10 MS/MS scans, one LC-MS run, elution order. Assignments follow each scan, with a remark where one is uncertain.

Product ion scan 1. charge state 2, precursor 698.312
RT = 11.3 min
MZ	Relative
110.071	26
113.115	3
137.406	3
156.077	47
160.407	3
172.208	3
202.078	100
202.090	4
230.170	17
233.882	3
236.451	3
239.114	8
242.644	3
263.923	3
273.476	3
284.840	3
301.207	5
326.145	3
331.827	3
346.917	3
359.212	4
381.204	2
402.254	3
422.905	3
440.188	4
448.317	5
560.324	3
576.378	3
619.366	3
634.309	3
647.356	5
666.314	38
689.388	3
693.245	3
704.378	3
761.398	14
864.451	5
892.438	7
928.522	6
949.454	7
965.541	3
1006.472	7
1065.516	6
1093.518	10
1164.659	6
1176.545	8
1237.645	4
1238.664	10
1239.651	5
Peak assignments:
  156.077 y1 +H
  301.207 b1 +(tmt)-A
  402.254 b2 +T
  560.324 b4 +GT
  647.356 b5 +S
  704.378 b6 +G
  761.398 b7 +G
  892.438 b8 +M
  949.454 b9 +G
  1093.518 b11 +GS
  239.114 y2-64
  326.145 y3-64
  440.188 y5-64
  1176.545 b12-64
  1065.516 a11
  666.314 prec-64^2
  110.071 immonium H
  230.170 tag ion
Leading candidate: (tmt)-ATGTSGGMGGSM(ox)H 99%
Modified residues: a TMT 6/10/11-plex tag on the N-terminus and oxidation on M12 | Molecular formula: C51[13C]4H91N16[15N]O21S2

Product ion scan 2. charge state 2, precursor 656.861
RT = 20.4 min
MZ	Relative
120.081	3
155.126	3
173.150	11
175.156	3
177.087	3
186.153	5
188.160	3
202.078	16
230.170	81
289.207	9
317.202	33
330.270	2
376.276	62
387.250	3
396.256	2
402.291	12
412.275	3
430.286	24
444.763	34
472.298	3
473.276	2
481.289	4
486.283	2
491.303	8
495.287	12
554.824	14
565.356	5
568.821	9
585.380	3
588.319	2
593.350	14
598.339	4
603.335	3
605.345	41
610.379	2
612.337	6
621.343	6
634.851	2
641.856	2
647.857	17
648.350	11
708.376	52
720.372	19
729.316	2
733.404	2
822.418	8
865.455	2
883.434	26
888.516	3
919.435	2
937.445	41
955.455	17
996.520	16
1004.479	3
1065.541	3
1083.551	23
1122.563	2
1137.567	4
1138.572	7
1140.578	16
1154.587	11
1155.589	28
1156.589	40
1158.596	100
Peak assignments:
  376.276 y1 +K(tmt)
  491.303 y2 +D
  605.345 y3 +N
  720.372 y4 +D
  883.434 y5 +Y
  996.520 y6 +L
  317.202 b1 +(tmt)-S
  430.286 b2 +L
  593.350 b3 +Y
  708.376 b4 +D
  822.418 b5 +N
  937.445 b6 +D
  588.319 y3-17
  412.275 b2-18
  919.435 b6-18
  289.207 a1
  402.291 a2
  565.356 a3
  647.857 prec-18^2
  648.350 prec-17^2
  230.170 tag ion
Leading candidate: (tmt)-SLYDNDK(tmt) 99%
Modified residues: a TMT 6/10/11-plex tag on the N-terminus and a TMT 6/10/11-plex tag on K7 | Molecular formula: C52[13C]8H95N11[15N]2O19

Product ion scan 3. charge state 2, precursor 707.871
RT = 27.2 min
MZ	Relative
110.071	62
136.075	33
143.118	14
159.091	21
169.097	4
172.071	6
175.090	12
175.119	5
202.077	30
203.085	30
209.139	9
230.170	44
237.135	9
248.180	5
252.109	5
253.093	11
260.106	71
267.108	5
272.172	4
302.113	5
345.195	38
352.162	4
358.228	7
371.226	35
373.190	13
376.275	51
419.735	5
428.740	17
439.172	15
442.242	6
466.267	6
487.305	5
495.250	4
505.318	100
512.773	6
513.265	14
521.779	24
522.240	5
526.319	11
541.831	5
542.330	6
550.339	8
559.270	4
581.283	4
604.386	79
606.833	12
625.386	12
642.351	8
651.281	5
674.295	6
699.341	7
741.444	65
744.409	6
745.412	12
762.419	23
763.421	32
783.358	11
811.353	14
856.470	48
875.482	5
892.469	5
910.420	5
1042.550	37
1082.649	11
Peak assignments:
  376.275 y1 +K(tmt)
  505.318 y2 +E
  604.386 y3 +V
  741.444 y4 +H
  856.470 y5 +D
  428.740 y5^2
  1042.550 y6 +W
  521.779 y6^2
  606.833 y8^2 +GI
  642.351 y9^2 +A
  203.085 b2 +MA
  260.106 b3 +G
  373.190 b4 +I
  559.270 b5 +W
  674.295 b6 +D
  811.353 b7 +H
  910.420 b8 +V
  487.305 y2-18
  419.735 y5-18^2
  512.773 y6-18^2
  513.265 y6-17^2
  175.090 a2
  345.195 a4
  783.358 a7
  209.139 internal HV-28
  237.135 internal HV
  253.093 internal DH
  302.113 internal WD
  352.162 internal DHV
  439.172 internal WDH
  110.071 immonium H
  159.091 immonium W
  230.170 tag ion
Leading candidate: MAGIWDHVEK(tmt) 99%
Modified residues: a TMT 6/10/11-plex tag on K10 | Molecular formula: C61[13C]4H100N15[15N]O17S

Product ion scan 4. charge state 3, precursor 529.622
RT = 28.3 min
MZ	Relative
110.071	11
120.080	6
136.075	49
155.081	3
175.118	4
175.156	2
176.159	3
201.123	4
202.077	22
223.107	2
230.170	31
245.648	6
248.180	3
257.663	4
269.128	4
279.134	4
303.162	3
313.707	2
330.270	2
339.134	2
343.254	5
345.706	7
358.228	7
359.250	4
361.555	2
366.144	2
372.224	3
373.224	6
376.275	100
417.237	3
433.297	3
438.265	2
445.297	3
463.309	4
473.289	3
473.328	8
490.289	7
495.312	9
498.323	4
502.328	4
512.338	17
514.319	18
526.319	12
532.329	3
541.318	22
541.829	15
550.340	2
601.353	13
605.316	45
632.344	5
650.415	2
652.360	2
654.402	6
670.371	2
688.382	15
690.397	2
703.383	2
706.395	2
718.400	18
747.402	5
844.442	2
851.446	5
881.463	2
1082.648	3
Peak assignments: nothing assigned
Leading candidate: no peptide assigned

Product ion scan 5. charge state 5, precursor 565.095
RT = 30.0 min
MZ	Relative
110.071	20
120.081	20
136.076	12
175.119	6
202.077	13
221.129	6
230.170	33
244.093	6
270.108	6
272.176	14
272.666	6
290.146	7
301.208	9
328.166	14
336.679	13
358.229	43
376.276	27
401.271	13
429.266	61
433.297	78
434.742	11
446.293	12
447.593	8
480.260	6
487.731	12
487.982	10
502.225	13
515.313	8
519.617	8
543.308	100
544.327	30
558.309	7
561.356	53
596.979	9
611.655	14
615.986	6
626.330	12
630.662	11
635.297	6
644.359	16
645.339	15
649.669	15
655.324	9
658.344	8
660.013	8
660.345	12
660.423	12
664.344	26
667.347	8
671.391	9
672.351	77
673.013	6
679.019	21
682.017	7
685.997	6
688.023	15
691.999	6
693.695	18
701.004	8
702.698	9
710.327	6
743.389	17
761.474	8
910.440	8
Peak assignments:
  376.276 y1 +K(tmt)
  433.297 y2 +G
  561.356 y3 +Q
  660.423 y4 +V
  761.474 y5 +T
  626.330 y12^3
  660.013 y13^3 +T
  693.695 y14^3 +T
  301.208 b1 +(tmt)-A
  358.229 b2 +G
  429.266 b3 +A
  543.308 b4 +N
  672.351 b5 +E
  743.389 b6 +A
  544.327 y3-17
  272.666 y3-17^2
  655.324 b5-17
  401.271 a3
  515.313 a4
  644.359 a5
  244.093 internal NE
  120.081 immonium F
  230.170 tag ion
  660.345 y13^3 13C
Leading candidate: (tmt)-AGANEATTFETDK(tmt)DITVQGK(tmt), carrying a calcium ion in place of two protons (+37.947 Da) at an undetermined site 60%; or (tmt)-AGANEATTFETDK(tmt)DLTVQGK(tmt), carrying a calcium ion in place of two protons (+37.947 Da) at an undetermined site 30%

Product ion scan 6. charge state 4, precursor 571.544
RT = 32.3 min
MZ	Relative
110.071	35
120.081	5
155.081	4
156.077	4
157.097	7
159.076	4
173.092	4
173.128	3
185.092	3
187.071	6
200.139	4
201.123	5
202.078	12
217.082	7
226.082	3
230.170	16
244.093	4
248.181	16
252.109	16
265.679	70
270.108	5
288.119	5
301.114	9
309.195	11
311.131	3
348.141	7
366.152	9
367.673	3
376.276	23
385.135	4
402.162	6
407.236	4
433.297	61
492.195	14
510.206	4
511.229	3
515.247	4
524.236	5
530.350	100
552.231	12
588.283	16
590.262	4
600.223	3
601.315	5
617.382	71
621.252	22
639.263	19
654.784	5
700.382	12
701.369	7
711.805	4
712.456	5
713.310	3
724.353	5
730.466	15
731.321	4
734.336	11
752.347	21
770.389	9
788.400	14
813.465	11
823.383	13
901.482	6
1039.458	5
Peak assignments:
  376.276 y1 +K(tmt)
  433.297 y2 +G
  530.350 y3 +P
  265.679 y3^2
  617.382 y4 +S
  309.195 y4^2
  730.466 y5 +L
  252.109 b2 +HN
  366.152 b3 +N
  552.231 b4 +W
  639.263 b5 +S
  752.347 b6 +L
  823.383 b7 +A
  1039.458 b9 +TD
  712.456 y5-18
  348.141 b3-18
  621.252 b5-18
  311.131 b5-18^2
  734.336 b6-18
  367.673 b6-18^2
  511.229 b9-18^2
  590.262 b11-18^2
  654.784 b12-18^2
  711.805 b13-18^2
  524.236 a4
  724.353 a6
  155.081 internal PG
  157.097 internal SP-28
  159.076 internal TG
  173.092 internal AT
  173.128 internal SL-28
  185.092 internal SP
  187.071 internal GE
  201.123 internal SL
  217.082 internal TD
  226.082 internal EN-18
  244.093 internal EN
  270.108 internal ATD-18
  288.119 internal ATD
  301.114 internal GEN
  402.162 internal TGEN
  110.071 immonium H
  230.170 tag ion
Leading candidate: HNNWSLATDTGENLLSPGK(tmt) 99%
Modified residues: a TMT 6/10/11-plex tag on K19 | Molecular formula: C96[13C]4H156N27[15N]O33

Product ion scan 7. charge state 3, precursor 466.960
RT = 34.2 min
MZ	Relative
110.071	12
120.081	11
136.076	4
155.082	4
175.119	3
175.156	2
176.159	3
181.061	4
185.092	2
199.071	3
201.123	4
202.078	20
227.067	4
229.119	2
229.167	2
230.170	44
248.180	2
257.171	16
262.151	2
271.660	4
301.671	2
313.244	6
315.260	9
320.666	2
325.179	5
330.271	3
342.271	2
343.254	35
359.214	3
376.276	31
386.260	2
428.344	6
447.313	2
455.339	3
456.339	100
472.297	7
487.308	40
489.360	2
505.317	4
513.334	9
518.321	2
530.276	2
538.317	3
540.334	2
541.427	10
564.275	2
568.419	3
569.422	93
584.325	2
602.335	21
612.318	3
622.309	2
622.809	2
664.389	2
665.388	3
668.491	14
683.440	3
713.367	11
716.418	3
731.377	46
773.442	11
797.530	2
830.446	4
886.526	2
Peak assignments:
  376.276 y1 +K(tmt)
  487.308 y2 +E(-h2o)
  602.335 y3 +D
  301.671 y3^2
  731.377 y4 +E
  830.446 y5 +V
  343.254 b1 +(tmt)-I
  456.339 b2 +L
  569.422 b3 +I
  668.491 b4 +V
  797.530 b5 +E
  584.325 y3-18
  713.367 y4-18
  315.260 a1
  428.344 a2
  541.427 a3
  199.071 internal DE(-h2o)-28
  201.123 internal VE-28
  227.067 internal DE(-h2o)
  229.119 internal VE
  230.170 tag ion
Leading candidate: (tmt)-ILIVEDE(-h2o)K(tmt) 45%; or (tmt)-ILIVED(-h2o)EK(tmt) 45%

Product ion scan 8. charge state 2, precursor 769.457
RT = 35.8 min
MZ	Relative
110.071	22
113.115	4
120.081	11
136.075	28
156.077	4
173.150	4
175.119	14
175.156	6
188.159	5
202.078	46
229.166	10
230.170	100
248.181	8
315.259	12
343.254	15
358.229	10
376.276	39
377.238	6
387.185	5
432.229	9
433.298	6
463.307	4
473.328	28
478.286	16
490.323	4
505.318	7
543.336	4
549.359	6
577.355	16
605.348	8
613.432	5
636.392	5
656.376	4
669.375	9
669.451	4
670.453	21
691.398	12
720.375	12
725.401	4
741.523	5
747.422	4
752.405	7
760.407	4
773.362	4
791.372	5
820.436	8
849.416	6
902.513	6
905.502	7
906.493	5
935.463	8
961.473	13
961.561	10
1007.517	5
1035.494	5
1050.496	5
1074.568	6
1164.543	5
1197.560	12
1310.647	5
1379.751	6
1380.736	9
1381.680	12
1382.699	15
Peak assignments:
  376.276 y1 +K(tmt)
  473.328 y2 +P
  636.392 y3 +Y
  961.561 y6 +PVE
  377.238 b1 +(tmt)-F
  478.286 b2 +T
  577.355 b3 +V
  902.513 b6 +PVE
  747.422 y4-18
  549.359 a3
  120.081 immonium F
  136.075 immonium Y
  230.170 tag ion
Leading candidate: (tmt)-FTVPVEYPK(tmt) 99%
Modified residues: a TMT 6/10/11-plex tag on the N-terminus and a TMT 6/10/11-plex tag on K9 | Molecular formula: C69[13C]8H118N12[15N]2O18

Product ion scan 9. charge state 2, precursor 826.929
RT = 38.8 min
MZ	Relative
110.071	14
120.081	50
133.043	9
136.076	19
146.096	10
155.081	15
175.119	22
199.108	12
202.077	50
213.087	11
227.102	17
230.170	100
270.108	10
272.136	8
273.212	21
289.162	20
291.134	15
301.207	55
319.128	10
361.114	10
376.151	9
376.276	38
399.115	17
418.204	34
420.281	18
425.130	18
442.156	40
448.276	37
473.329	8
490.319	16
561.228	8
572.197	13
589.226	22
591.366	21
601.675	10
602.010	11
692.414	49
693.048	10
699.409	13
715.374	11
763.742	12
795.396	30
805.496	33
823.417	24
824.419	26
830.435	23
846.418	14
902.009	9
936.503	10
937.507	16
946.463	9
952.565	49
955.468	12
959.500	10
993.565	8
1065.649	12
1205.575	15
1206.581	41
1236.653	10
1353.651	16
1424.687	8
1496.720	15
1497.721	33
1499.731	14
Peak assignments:
  175.119 y1 +R
  289.162 y2 +N
  418.204 y3 +E
  830.435 y7
  1205.575 y10 +PYD
  301.207 b1 +(tmt)-A
  448.276 b2 +F
  823.417 b5 +PYD
  936.503 b6 +L
  272.136 y2-17
  273.212 a1
  420.281 a2
  376.151 internal PYD
  120.081 immonium F
  136.076 immonium Y
  230.170 tag ion
Leading candidate: (tmt)-AFPYDLIADENR 99%
Modified residues: a TMT 6/10/11-plex tag on the N-terminus | Molecular formula: C72[13C]4H114N17[15N]O23

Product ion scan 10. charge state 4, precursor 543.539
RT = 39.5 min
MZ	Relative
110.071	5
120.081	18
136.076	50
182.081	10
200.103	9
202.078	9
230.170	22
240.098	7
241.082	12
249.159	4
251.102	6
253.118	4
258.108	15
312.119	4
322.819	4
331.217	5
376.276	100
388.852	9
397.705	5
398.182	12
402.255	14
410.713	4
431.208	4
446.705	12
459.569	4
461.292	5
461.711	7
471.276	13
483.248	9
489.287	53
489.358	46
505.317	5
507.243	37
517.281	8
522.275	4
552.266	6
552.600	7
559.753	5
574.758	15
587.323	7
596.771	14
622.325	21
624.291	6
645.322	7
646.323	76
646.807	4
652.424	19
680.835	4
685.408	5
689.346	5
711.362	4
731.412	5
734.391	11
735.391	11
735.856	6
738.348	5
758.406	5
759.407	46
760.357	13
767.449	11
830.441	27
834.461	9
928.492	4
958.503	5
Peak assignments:
  376.276 y1 +K(tmt)
  489.358 y2 +L
  652.424 y3 +Y
  767.449 y4 +D
  622.325 y8^2
  331.217 b1 +(tmt)-T
  402.255 b2 +A
  489.287 b3 +S
  685.408 b5 +PV
  928.492 b7 +QD
  471.276 b3-18
  461.292 a3
  136.076 immonium Y
  230.170 tag ion
Leading candidate: (tmt)-TASPVQDPEVLDYLK(tmt) with a potassium ion in place of a proton (+37.956 Da); the site is not settled 90%

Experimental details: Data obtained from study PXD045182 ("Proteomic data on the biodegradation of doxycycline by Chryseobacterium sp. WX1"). Sample organism: Chryseobacterium sp. P567. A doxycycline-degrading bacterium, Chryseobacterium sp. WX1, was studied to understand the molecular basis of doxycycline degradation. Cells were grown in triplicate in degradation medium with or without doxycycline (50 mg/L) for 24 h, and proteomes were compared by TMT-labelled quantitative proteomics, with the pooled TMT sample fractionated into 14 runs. The sample was digested using trypsin. Measured on Orbitrap Exploris 480 (HCD).